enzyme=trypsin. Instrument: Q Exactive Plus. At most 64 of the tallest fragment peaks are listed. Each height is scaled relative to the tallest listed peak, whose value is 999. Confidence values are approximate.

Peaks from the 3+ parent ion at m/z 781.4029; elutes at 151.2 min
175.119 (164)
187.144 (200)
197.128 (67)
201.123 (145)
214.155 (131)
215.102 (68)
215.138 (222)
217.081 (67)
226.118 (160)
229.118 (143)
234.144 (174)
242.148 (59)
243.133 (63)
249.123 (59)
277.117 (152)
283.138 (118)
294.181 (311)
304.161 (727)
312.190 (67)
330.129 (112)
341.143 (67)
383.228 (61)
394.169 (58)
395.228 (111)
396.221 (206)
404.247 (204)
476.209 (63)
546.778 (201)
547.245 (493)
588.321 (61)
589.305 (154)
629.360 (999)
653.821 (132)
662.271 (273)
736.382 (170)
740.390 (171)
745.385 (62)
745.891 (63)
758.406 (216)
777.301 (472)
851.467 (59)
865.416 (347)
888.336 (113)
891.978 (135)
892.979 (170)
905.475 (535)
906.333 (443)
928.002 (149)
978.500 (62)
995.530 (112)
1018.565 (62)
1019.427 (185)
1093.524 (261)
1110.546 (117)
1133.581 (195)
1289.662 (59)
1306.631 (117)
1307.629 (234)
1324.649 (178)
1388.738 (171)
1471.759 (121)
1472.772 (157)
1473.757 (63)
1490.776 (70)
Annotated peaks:
- y6, 629.360
- y8, 905.475
- b7-NH3, 865.416
- b9-NH3, 1093.524
- b11-NH3, 1307.629
- y7, 758.406
- internal PQGI, 396.221
- y4, 404.247
- b9-H2O^2, 546.778
- y10, 1133.581
- b11, 1324.649
- y2, 234.144
- y7-H2O, 740.390
- b6-NH3, 736.382
- internal PQ, 226.118
- b5-NH3, 589.305
- internal FE, 277.117
- internal IS, 201.123
- internal ID, 229.118
- b11-H2O^2, 653.821
- a2, 214.155
- internal PQG, 283.138
- b11-H2O, 1306.631
- b9, 1110.546
- internal DVD, 330.129
- b8, 995.530
- internal DV, 215.102
- internal EI, 243.133
- y9, 1018.565
- b8-NH3, 978.500
- b5-H2O, 588.321
- internal FE-CO, 249.123
- b2, 242.148
Leading candidate: QLVQHFEIDVDIFEPQGISK
Probability correct: 0.99
Competing matches: none
Modifications: none | Explained intensity: 53% | Bond coverage: 10 of 19 | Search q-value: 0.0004 | Observed mass: 2341.187 Da | Residues whose order the peaks leave open: Q1-L2, V3-I8, P15-Q16, G17-I18, S19-K20
Probably mixed in: TILQMSLDHHIVTPLTAMVIENDAGDER (4+, m/z 780.64): y1 175.119, b2 215.138, y2 304.161, y4 476.209, y5 547.245, y6 662.271, b11 1289.662, b12 1388.738